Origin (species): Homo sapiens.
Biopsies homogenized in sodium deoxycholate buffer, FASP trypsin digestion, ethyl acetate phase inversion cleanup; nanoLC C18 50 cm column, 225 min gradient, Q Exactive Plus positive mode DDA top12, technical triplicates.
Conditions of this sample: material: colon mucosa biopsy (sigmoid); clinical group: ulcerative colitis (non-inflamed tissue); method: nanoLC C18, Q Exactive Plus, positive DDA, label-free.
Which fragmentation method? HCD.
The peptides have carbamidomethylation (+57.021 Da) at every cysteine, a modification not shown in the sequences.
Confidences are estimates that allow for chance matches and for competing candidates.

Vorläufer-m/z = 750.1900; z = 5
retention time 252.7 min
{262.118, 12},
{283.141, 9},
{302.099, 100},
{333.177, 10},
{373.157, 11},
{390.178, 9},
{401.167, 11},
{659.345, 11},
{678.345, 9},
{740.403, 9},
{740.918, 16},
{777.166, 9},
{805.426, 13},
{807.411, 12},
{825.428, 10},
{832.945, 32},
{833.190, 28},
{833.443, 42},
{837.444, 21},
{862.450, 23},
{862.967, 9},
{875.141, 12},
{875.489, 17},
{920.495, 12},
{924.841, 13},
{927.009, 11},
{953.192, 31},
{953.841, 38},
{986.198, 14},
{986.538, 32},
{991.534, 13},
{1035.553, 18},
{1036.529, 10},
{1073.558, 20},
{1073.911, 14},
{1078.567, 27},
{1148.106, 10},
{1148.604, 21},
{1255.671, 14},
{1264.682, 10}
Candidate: DADVQNFVSFISKDSIQKSLQMYLERLKEEKG via the M+1 peak (prob. 85%)
Chemical formula: C165H265N43O54S
Cleavages seen: 9 of 31
Source protein: Enoyl-CoA delta isomerase 1, mitochondrial (ECI1, P42126)
Position in protein: 271-302
Neutral mass: 3745.914 Da (M+1 peak)
Stretches of unproven order: D1-D3, Q5-F7, V8-F10, S12-K13, D14-K18, S19-M22, Y23-E29, E30-G32
Fragment annotation:
{262.118, 12} <?>,
{283.141, 9} <?>,
{302.099, 100} <b_3>,
{333.177, 10} <y_3>,
{373.157, 11} <?>,
{390.178, 9} <internal QNF>,
{401.167, 11} <b_4>,
{659.345, 11} <?>,
{678.345, 9} <?>,
{740.403, 9} <?>,
{740.918, 16} <?>,
{777.166, 9} <?>,
{805.426, 13} <?>,
{807.411, 12} <?>,
{825.428, 10} <?>,
{832.945, 32} <?>,
{833.190, 28} <?>,
{833.443, 42} <?>,
{837.444, 21} <y_21+++>,
{862.450, 23} <y_14++>,
{862.967, 9} <?>,
{875.141, 12} <y_22+++>,
{875.489, 17} <?>,
{920.495, 12} <?>,
{924.841, 13} <?>,
{927.009, 11} <?>,
{953.192, 31} <?>,
{953.841, 38} <?>,
{986.198, 14} <y_25+++>,
{986.538, 32} <y_25+++ M+1>,
{991.534, 13} <?>,
{1035.553, 18} <?>,
{1036.529, 10} <?>,
{1073.558, 20} <?>,
{1073.911, 14} <?>,
{1078.567, 27} <?>,
{1148.106, 10} <y_19++>,
{1148.604, 21} <y_19++ M+1>,
{1255.671, 14} <y_21++>,
{1264.682, 10} <y_10>